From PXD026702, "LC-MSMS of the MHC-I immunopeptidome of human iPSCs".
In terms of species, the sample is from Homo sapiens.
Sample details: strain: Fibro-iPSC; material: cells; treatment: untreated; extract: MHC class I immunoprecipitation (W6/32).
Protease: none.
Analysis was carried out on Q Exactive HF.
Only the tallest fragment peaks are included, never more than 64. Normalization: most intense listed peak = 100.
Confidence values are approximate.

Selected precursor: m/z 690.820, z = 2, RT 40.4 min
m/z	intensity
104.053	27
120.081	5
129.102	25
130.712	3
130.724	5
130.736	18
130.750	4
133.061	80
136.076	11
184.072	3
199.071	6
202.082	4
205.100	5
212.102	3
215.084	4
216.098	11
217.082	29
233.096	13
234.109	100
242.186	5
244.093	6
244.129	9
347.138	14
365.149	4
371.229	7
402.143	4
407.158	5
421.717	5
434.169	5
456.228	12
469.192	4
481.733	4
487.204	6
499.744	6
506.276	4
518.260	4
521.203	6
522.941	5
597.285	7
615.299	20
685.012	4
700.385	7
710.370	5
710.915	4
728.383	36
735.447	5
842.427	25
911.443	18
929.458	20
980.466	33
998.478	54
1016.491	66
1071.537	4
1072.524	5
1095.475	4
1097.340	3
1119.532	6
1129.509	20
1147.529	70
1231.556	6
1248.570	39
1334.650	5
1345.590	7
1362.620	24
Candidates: {"KLEEDINSSMTN": "99%"}
Mods: none; Calculated monoisotopic mass: 1379.6239 Da; Intensity explained: 75%; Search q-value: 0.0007; Species: Homo sapiens; Precursor neutral mass: 1379.625 Da
Peak annotations: M immonium (104.053), y1 (133.061), int(NS-H2O) (184.072), int(NS) (202.082), int(MT-CO) (205.100), int(MT-H2O) (215.084), y2-H2O (216.098), y2-NH3 (217.082), int(MT) (233.096), y2 (234.109), b2 (242.186), y3-H2O (347.138), y3 (365.149), b3 (371.229), int(SSMT) (407.158), b7(2+) (421.717), y4-H2O (434.169), b8-H2O(2+) (456.228), int(LEED) (487.204), b9-H2O(2+) (499.744), y5-H2O (521.203), b5-H2O (597.285), b5 (615.299), a6 (700.385), b6-H2O (710.370), b6 (728.383), b7 (842.427), b8-H2O (911.443), b8 (929.458), b9-H2O (998.478), b9 (1016.491), a10 (1119.532), b10 (1147.529), b11-NH3 (1231.556), b11 (1248.570)